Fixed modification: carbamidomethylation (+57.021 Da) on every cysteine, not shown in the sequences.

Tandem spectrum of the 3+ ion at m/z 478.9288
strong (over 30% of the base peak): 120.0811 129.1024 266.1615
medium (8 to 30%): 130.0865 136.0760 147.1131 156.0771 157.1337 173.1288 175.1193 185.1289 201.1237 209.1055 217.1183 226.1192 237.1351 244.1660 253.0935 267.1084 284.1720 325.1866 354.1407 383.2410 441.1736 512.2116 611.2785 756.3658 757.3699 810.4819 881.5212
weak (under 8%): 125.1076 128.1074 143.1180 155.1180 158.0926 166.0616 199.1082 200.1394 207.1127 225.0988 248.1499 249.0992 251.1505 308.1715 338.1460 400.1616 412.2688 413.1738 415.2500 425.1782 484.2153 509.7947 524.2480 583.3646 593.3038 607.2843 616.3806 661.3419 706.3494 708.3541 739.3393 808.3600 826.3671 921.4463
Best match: LSSEHAVQSIVHK
Estimated confidence: very high, 99%
Elemental formula: C62H103N19O20; Calculated mass: 1433.7627 Da; Mass error: +1.3 ppm; Cleavages seen: 8 of 12; From protein: Uncharacterized protein (TDE_0938, Q73P61); Neutral mass: 1433.765 Da
Fragment assignments: y1 at 147.1131, y2 at 284.1720, y3 at 383.2410, y7 at 810.4819, y8 at 881.5212, y9^2+ at 509.7947, y12^2+ at 661.3419, b2 at 201.1237, y1-H2O at 129.1024, y1-NH3 at 130.0865, y2-H2O at 266.1615, b6-H2O at 607.2843, b7-H2O at 706.3494, b9-H2O at 921.4463, a2 at 173.1288, internal HAV at 308.1715, internal EHA at 338.1460, internal SEH at 354.1407, internal SEHA at 425.1782, internal SSEH at 441.1736

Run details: Derived from Treponema denticola ATCC 35405. Recorded for this sample: strain: ATCC 35405. Protein digestion was performed with trypsin. Spectra were recorded on Q Exactive using HCD fragmentation.